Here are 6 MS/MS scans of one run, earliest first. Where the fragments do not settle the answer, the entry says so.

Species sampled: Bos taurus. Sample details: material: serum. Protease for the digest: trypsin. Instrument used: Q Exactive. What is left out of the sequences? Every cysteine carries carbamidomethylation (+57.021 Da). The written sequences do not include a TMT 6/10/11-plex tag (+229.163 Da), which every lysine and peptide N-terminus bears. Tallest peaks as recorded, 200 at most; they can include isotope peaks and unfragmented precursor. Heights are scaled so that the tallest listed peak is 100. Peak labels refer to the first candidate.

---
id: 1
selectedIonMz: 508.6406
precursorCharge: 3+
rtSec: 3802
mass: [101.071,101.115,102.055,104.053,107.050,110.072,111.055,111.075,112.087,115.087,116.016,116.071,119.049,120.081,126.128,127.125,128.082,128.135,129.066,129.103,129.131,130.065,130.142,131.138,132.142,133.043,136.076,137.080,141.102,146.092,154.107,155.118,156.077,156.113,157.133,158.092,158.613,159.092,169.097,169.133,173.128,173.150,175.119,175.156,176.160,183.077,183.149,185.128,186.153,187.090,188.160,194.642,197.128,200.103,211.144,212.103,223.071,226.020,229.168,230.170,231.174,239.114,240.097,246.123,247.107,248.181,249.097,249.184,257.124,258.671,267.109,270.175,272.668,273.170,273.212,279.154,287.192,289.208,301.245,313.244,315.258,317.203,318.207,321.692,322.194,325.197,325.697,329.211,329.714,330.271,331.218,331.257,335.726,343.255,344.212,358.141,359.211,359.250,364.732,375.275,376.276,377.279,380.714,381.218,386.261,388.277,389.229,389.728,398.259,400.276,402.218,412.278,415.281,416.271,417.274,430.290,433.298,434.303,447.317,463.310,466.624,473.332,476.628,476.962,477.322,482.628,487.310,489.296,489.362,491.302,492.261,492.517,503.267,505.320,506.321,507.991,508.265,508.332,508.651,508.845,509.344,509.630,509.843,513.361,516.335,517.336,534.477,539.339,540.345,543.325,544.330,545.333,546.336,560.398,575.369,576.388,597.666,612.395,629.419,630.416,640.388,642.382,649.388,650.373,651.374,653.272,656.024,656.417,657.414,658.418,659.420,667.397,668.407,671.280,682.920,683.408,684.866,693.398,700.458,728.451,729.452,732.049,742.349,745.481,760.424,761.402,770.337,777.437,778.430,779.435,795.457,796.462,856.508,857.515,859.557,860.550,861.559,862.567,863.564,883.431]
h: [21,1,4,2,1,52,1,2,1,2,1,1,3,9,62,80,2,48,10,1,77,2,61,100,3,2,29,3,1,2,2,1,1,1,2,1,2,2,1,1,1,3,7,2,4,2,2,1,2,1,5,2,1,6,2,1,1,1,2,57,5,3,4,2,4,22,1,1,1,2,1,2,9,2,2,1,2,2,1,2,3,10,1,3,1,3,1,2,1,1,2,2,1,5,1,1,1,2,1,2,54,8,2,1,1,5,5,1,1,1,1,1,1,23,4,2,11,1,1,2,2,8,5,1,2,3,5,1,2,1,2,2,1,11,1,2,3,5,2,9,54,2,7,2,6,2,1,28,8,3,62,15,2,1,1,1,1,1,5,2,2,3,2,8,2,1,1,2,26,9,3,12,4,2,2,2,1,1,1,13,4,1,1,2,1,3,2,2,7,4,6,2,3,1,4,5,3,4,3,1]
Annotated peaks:
imm(Q): 101.071
reporter: 126.128
reporter: 127.125
reporter: 128.135
reporter: 129.131
reporter: 130.142
reporter: 131.138
reporter isotope: 132.142
imm(Y): 136.076
imm(Y) isotope: 137.080
internal LA-CO: 157.133
internal LA: 185.128
internal AQ: 200.103
intact tag: 230.170
intact tag isotope: 231.174
internal QQ: 257.124
y2²⁺: 270.175
a1: 289.208
b1: 317.203
b1 isotope: 318.207
y1-NH3: 359.250
y1: 376.276
y1 isotope: 377.279
a2: 388.277
b2-H2O: 398.259
b2: 416.271
b2 isotope: 417.274
a3: 516.335
a3 isotope: 517.336
y2: 539.339
y2 isotope: 540.345
b3: 544.330
b3 isotope: 545.333
b3 2nd isotope: 546.336
a4: 629.419
b4-NH3: 640.388
y3-H2O: 649.388
y3-NH3: 650.373
y3-NH3 isotope: 651.374
b4: 657.414
b4 isotope: 658.418
b4 2nd isotope: 659.420
y3: 667.397
y3 isotope: 668.407
a5: 700.458
b5: 728.451
b5 isotope: 729.452
y4-NH3: 778.430
y4-NH3 isotope: 779.435
y4: 795.457
y4 isotope: 796.462
b6: 856.508
b6 isotope: 857.515
Possible sequences: {"SVQLAQQYK selected as M+1": "99%"}
Theoretical neutral mass: 1521.8921 Da
Matched intensity: 66%
Backbone bonds with an ion: 8 of 8
Neutral mass: 1522.900 Da (M+1 peak)
Order not shown by the fragments: none

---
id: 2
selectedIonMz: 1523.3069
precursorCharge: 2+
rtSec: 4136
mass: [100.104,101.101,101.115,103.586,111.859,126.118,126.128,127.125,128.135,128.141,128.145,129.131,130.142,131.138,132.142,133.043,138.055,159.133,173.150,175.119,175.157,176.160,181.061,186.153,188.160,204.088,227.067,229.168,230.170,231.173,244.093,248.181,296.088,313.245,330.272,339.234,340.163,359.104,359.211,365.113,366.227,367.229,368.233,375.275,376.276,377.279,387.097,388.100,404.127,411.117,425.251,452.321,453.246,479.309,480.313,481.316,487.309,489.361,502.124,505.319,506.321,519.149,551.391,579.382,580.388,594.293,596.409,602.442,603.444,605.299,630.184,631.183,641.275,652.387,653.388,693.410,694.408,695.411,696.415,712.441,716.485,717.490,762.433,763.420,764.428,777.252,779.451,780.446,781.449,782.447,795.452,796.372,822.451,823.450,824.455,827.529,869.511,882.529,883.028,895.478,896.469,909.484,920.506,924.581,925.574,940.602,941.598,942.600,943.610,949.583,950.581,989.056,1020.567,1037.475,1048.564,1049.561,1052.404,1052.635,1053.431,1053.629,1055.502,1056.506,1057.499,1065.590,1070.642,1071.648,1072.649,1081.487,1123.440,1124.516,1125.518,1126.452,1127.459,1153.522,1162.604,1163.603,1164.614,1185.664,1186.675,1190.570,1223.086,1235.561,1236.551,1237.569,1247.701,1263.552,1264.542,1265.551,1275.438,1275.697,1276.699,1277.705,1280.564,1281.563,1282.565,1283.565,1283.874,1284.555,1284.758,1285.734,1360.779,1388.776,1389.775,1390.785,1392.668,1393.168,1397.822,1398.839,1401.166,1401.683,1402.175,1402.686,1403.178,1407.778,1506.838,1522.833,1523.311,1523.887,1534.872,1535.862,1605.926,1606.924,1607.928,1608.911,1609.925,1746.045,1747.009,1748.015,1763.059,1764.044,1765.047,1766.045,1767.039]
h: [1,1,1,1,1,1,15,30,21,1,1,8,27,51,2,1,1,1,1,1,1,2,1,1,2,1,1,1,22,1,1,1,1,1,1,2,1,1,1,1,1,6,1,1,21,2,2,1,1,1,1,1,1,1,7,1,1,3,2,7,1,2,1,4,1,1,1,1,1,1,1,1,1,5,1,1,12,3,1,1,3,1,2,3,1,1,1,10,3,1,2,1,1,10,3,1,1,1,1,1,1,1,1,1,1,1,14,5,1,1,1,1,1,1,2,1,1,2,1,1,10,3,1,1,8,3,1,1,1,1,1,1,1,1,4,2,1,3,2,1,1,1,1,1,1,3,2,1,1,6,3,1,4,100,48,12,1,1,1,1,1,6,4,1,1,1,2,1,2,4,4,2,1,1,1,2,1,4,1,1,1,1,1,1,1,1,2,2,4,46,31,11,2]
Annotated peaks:
reporter: 126.118
reporter: 126.128
reporter: 127.125
reporter: 128.135
reporter: 128.141
reporter: 129.131
reporter: 130.142
reporter: 131.138
reporter isotope: 132.142
imm(C(cam)): 133.043
intact tag: 230.170
intact tag isotope: 231.173
internal QN[+0.9840]: 244.093
a1: 339.234
internal PQN: 340.163
b1: 367.229
b1 isotope: 368.233
y1: 376.276
y1 isotope: 377.279
a2: 452.321
internal PQNL: 453.246
b2: 480.313
b2 isotope: 481.316
y2-H2O: 487.309
y2: 505.319
y2 isotope: 506.321
internal QN[+0.9840]CD: 519.149
a3: 551.391
b3: 579.382
b3 isotope: 580.388
y3: 652.387
y3 isotope: 653.388
b4: 694.408
b4 isotope: 695.411
b4 2nd isotope: 696.415
y4-H2O: 762.433
y4-NH3: 763.420
y4-NH3 isotope: 764.428
y4: 780.446
y4 isotope: 781.449
y4 2nd isotope: 782.447
a5: 795.452
b5: 823.450
b5 isotope: 824.455
y5: 895.478
b6: 920.506
a7: 1020.567
b7: 1048.564
b7 isotope: 1049.561
y6: 1055.502
y6 isotope: 1056.506
b8: 1162.604
b8 isotope: 1163.603
b8 2nd isotope: 1164.614
a9: 1247.701
b9: 1275.697
b9 isotope: 1276.699
b9 2nd isotope: 1277.705
y8-NH3: 1281.563
y8-NH3 isotope: 1282.565
y8-NH3 2nd isotope: 1283.565
a10: 1360.779
b10: 1388.776
b10 isotope: 1389.775
b10 2nd isotope: 1390.785
b11: 1746.045
Possible sequences: {"HLVDEPQNLIKQN[+0.9840]CDQFEK selected as M+2": "65%", "HLVDEPQNLIKQNCDQFEK selected as M+3": "10%", "HLVDEPQNLIKQ[+0.9840]NCDQFEK selected as M+2": "10%"}
The 1 Da shift has two readings: isotope or deamidation.
Neutral mass: 3044.599 Da (M+2 peak)

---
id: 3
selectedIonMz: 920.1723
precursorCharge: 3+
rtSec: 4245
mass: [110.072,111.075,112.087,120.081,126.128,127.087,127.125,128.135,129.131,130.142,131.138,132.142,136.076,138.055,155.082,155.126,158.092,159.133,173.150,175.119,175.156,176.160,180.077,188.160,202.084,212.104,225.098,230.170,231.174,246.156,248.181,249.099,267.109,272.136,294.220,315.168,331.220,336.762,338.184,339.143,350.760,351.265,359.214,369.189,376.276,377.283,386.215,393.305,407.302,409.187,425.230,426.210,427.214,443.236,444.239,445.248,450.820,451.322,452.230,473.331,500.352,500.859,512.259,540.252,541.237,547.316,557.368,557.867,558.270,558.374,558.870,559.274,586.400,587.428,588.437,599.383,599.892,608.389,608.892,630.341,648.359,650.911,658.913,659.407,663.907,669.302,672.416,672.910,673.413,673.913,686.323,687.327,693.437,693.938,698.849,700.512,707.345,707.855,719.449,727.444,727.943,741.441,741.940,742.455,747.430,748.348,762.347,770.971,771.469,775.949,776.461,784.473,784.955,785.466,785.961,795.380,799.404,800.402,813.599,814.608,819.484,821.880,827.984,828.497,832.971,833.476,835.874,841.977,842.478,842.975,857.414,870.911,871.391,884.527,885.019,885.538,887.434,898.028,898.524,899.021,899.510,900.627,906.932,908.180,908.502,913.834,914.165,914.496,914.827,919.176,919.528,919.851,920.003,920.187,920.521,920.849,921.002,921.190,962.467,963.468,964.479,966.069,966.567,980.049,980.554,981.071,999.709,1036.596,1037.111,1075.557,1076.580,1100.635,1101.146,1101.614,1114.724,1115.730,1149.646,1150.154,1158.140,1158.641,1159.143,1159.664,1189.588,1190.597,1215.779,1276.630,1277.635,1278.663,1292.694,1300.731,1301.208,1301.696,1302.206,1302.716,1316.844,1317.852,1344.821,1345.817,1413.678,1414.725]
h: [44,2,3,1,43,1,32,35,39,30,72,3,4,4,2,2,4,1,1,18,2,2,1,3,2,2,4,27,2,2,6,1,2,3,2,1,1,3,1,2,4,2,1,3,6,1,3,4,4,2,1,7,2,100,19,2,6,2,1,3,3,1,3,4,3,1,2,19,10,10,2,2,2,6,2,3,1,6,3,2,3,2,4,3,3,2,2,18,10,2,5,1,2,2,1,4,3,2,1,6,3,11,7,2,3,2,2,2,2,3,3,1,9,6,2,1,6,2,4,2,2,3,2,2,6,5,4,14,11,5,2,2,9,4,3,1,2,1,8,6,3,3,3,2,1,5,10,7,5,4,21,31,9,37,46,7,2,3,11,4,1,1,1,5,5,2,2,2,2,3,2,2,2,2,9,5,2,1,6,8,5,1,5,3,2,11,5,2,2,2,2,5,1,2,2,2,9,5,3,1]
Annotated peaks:
imm(H): 110.072
imm(H) isotope: 111.075
imm(R-NH3): 112.087
reporter: 126.128
internal GP-CO: 127.087
reporter: 127.125
reporter: 128.135
reporter: 129.131
reporter: 130.142
reporter: 131.138
reporter isotope: 132.142
imm(Y): 136.076
internal GP: 155.082
y1-NH3: 158.092
y1: 175.119
internal SN: 202.084
internal PN: 212.104
internal HS: 225.098
intact tag: 230.170
intact tag isotope: 231.174
internal EH-H2O: 249.099
internal EH: 267.109
y2-NH3: 272.136
b1²⁺: 294.220
internal SNI: 315.168
internal HSN: 339.143
b2²⁺: 350.760
b2²⁺ isotope: 351.265
y3-NH3: 369.189
y3: 386.215
b3²⁺: 407.302
y4-NH3: 426.210
y4-NH3 isotope: 427.214
y4: 443.236
y4 isotope: 444.239
b4²⁺: 450.820
b4²⁺ isotope: 451.322
b5²⁺: 500.352
y5-NH3: 541.237
b6²⁺: 557.867
y5: 558.270
b6²⁺ isotope: 558.374
b6²⁺ 2nd isotope: 558.870
y5 isotope: 559.274
b1: 587.428
b1 isotope: 588.437
b7-H2O²⁺: 599.383
b7²⁺: 608.389
b7²⁺ isotope: 608.892
b8-H2O²⁺: 663.907
y6-NH3: 669.302
b8²⁺: 672.910
b8²⁺ isotope: 673.413
b8²⁺ 2nd isotope: 673.913
y6: 686.323
y6 isotope: 687.327
b2: 700.512
y12²⁺: 707.345
b9²⁺: 741.441
b9²⁺ isotope: 741.940
b10-H2O²⁺: 775.949
b10²⁺: 784.955
y7: 799.404
y7 isotope: 800.402
b3: 813.599
b3 isotope: 814.608
b11-H2O²⁺: 832.971
b11-H2O²⁺ isotope: 833.476
b11²⁺: 841.977
b11²⁺ isotope: 842.478
b11²⁺ 2nd isotope: 842.975
y15-H2O²⁺: 870.911
y15-NH3²⁺: 871.391
b12²⁺: 898.524
b12²⁺ isotope: 899.021
b4: 900.627
precursor-H2O³⁺: 913.834
precursor-NH3³⁺: 914.165
precursor-NH3³⁺ isotope: 914.496
precursor-NH3³⁺ 2nd isotope: 914.827
y8: 962.467
y8 isotope: 963.468
y8 2nd isotope: 964.479
b13²⁺: 980.049
b13²⁺ isotope: 980.554
b5: 999.709
b14²⁺: 1036.596
y9: 1075.557
b15²⁺: 1100.635
b15²⁺ isotope: 1101.146
b6: 1114.724
b6 isotope: 1115.730
b16²⁺: 1158.140
b16²⁺ isotope: 1158.641
b16²⁺ 2nd isotope: 1159.143
y10: 1189.588
y10 isotope: 1190.597
b7: 1215.779
y11: 1276.630
y11 isotope: 1277.635
b8: 1344.821
b8 isotope: 1345.817
y12: 1413.678
Possible sequences: {"KLISVDTEHSNIYLQN[+0.9840]GPNR selected as M+1": "90%"}
Theoretical neutral mass: 2756.4863 Da
Matched intensity: 72%
Backbone bonds with an ion: 18 of 19
Neutral mass: 2757.495 Da (M+1 peak)
Order not shown by the fragments: P18-N19

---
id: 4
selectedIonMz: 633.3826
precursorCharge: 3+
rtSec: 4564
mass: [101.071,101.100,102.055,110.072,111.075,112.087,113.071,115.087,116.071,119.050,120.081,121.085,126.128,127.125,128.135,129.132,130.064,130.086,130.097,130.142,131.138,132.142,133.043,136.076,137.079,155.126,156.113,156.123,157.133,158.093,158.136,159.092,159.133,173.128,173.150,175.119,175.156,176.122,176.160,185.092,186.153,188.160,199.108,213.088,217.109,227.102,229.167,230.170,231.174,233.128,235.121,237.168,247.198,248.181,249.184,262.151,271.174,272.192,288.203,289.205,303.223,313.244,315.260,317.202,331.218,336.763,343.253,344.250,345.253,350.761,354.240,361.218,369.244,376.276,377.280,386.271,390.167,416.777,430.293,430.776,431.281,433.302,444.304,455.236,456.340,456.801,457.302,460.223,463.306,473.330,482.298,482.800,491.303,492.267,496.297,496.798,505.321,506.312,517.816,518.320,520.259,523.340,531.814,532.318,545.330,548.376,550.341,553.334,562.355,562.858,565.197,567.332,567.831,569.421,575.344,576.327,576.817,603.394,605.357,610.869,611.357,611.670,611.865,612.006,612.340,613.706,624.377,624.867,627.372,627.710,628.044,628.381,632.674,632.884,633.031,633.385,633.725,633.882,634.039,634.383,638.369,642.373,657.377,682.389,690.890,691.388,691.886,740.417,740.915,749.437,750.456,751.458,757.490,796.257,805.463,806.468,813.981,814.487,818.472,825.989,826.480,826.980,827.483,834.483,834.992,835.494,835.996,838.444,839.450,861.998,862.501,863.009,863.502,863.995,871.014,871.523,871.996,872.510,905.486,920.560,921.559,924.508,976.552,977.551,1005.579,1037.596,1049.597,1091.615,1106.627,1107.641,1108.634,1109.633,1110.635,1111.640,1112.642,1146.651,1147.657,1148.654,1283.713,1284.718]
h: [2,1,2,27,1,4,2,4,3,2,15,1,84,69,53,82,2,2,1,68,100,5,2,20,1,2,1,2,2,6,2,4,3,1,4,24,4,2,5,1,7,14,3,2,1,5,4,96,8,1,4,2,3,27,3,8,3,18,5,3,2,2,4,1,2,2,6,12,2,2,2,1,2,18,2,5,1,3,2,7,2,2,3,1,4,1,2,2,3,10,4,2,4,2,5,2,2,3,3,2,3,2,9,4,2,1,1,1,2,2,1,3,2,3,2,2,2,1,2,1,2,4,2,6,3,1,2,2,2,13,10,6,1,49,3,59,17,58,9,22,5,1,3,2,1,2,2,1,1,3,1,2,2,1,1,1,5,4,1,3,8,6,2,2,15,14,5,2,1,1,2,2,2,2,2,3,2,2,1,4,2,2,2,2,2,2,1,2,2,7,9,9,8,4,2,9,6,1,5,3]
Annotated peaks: none
Possible sequences: unidentified
Neutral mass: 1897.126 Da

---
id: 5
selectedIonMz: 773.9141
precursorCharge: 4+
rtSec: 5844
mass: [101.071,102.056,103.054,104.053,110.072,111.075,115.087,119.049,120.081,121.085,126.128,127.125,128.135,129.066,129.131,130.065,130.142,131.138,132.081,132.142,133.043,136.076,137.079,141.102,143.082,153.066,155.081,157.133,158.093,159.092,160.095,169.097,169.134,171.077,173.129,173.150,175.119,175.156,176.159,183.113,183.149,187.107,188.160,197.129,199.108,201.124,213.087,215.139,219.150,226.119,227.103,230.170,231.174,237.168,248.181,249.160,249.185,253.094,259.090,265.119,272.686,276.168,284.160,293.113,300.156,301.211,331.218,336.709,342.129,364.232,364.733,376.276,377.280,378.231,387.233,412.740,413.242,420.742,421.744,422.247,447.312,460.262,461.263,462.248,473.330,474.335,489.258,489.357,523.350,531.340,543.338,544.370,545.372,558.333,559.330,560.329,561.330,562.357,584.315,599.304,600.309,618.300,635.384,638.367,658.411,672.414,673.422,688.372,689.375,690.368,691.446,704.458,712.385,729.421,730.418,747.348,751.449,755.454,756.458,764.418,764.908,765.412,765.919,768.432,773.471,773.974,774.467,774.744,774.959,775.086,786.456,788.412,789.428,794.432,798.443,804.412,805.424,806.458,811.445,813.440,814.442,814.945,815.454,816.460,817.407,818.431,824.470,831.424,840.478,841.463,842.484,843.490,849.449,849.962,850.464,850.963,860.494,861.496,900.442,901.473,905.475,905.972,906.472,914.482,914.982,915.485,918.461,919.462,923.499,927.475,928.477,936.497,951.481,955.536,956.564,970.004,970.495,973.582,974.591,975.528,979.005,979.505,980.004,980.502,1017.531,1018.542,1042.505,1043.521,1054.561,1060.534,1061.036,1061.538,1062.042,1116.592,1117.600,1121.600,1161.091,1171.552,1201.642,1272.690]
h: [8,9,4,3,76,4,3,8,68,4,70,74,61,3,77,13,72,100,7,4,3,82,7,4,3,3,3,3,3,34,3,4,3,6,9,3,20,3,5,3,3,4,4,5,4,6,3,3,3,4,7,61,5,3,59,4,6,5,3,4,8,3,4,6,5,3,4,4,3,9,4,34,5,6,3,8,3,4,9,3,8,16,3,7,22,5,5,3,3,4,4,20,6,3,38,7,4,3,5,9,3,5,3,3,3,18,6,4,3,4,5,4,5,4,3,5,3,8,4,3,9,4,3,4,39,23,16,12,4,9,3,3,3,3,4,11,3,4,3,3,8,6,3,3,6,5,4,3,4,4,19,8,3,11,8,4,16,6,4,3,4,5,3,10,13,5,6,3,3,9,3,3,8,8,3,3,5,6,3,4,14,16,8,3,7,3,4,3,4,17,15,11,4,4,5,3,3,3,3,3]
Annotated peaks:
imm(E): 102.056
imm(H): 110.072
imm(H) isotope: 111.075
reporter: 126.128
reporter: 127.125
reporter: 128.135
reporter: 129.131
reporter: 130.142
reporter: 131.138
reporter isotope: 132.142
imm(Y): 136.076
imm(Y) isotope: 137.079
y1-NH3: 158.093
imm(W): 159.092
imm(W) isotope: 160.095
internal SL-CO: 173.129
y1: 175.119
internal SL-H2O: 183.113
internal LT-H2O: 197.129
internal SL: 201.124
internal LT: 215.139
intact tag: 230.170
intact tag isotope: 231.174
internal EE: 259.090
internal YE-CO: 265.119
y2: 276.168
internal YE: 293.113
y4²⁺: 300.156
b1: 331.218
b2: 460.262
b2 isotope: 461.263
y3: 462.248
a3: 531.340
b3: 559.330
b3 isotope: 560.329
b3 2nd isotope: 561.330
y4: 599.304
y4 isotope: 600.309
b4: 672.414
b4 isotope: 673.422
y5: 712.385
b5-H2O: 755.454
b5-H2O isotope: 756.458
y10²⁺: 764.908
y10²⁺ isotope: 765.412
y10²⁺ 2nd isotope: 765.919
y6: 813.440
y11²⁺: 814.442
y11²⁺ isotope: 814.945
b6-H2O: 842.484
b6-H2O isotope: 843.490
y12²⁺: 849.962
y12²⁺ isotope: 850.464
y12²⁺ 2nd isotope: 850.963
b6: 860.494
b6 isotope: 861.496
y13-H2O²⁺: 905.475
y13-NH3²⁺: 905.972
y13-NH3²⁺ isotope: 906.472
y13²⁺: 914.482
y13²⁺ isotope: 914.982
y13²⁺ 2nd isotope: 915.485
y7: 927.475
y7 isotope: 928.477
y14-H2O²⁺: 970.004
y14-NH3²⁺: 970.495
b7: 973.582
b7 isotope: 974.591
y14²⁺: 979.005
y14²⁺ isotope: 979.505
y14²⁺ 2nd isotope: 980.004
y14²⁺ 3rd isotope: 980.502
y8: 1042.505
y15²⁺: 1060.534
y15²⁺ isotope: 1061.036
y15²⁺ 2nd isotope: 1061.538
y15²⁺ 3rd isotope: 1062.042
y9: 1171.552
Possible sequences: {"TEVLTSLYEEAVKEDNTIHWTR": "99%"}
Theoretical neutral mass: 3091.6232 Da
Matched intensity: 61%
Backbone bonds with an ion: 20 of 21
Neutral mass: 3091.627 Da
Order not shown by the fragments: T5-S6

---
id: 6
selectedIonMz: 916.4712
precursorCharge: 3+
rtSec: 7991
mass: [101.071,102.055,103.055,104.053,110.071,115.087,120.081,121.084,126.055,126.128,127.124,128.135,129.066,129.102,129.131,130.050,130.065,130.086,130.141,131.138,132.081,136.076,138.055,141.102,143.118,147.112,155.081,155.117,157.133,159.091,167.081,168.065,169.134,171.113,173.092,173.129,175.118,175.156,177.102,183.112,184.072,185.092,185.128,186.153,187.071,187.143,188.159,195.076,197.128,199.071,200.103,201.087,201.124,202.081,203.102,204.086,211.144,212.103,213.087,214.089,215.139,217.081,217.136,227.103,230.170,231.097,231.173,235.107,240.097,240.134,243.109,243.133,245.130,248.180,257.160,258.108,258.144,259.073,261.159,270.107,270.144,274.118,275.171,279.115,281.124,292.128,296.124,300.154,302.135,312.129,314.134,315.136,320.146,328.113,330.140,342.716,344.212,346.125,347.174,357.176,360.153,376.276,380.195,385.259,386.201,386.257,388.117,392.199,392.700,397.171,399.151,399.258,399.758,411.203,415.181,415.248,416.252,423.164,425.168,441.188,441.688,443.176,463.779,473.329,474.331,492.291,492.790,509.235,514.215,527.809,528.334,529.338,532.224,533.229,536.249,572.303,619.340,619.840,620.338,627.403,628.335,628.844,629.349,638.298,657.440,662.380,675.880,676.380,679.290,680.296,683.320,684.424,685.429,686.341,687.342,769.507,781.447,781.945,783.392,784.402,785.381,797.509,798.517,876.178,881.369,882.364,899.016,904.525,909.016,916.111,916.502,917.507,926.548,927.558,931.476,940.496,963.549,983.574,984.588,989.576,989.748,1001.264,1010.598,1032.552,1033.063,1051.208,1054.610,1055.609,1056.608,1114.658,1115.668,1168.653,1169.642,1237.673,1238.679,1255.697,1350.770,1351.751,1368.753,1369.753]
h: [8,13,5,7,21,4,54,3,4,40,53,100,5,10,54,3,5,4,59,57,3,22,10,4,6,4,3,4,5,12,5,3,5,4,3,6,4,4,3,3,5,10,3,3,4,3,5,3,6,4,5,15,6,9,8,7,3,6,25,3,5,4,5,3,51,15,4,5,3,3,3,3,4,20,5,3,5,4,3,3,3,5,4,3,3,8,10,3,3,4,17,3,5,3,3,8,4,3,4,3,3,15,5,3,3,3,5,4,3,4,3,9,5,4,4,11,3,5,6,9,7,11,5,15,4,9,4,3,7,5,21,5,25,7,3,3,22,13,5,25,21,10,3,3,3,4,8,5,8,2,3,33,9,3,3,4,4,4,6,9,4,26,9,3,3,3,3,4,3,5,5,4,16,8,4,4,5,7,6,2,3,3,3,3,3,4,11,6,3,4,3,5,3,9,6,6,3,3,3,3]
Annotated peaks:
imm(E): 102.055
imm(M): 104.053
imm(F): 120.081
imm(F) isotope: 121.084
reporter: 126.128
reporter: 127.124
reporter: 128.135
reporter: 129.131
reporter: 130.141
reporter: 131.138
y2-H2O: 201.087
intact tag: 230.170
intact tag isotope: 231.173
internal EGA-H2O: 240.097
internal GAN: 243.109
internal EGA: 258.108
internal FSG-H2O: 274.118
internal FSG: 292.128
internal PDT-H2O: 296.124
internal GIE: 300.154
y3-H2O: 302.135
internal PDT: 314.134
internal PDT isotope: 315.136
y3: 320.146
internal DTE-H2O: 328.113
internal GANS: 330.140
b1: 344.212
internal DTE: 346.125
internal GIEG: 357.176
internal FPD: 360.153
internal ANSI: 386.201
b2: 415.248
b2 isotope: 416.252
internal PDTE: 443.176
y5-H2O: 514.215
b3: 528.334
b3 isotope: 529.338
y5: 532.224
y5 isotope: 533.229
b4: 627.403
y6: 679.290
y6 isotope: 680.296
b5: 684.424
b5 isotope: 685.429
b6: 797.509
b6 isotope: 798.517
b7: 926.548
b7 isotope: 927.558
b8: 983.574
b9: 1054.610
b9 isotope: 1055.609
b9 2nd isotope: 1056.608
b10: 1168.653
b11-H2O: 1237.673
b11-H2O isotope: 1238.679
b12-NH3: 1351.751
Possible sequences: {"NALVGIEGANSIFSGFM[+15.9949]LFPDTEA selected as M+2": "90%"}
Theoretical neutral mass: 2744.3570 Da
Matched intensity: 53%
Backbone bonds with an ion: 13 of 23
Neutral mass: 2746.392 Da (M+2 peak)
Order not shown by the fragments: S11-L18, P20-D21, T22-A24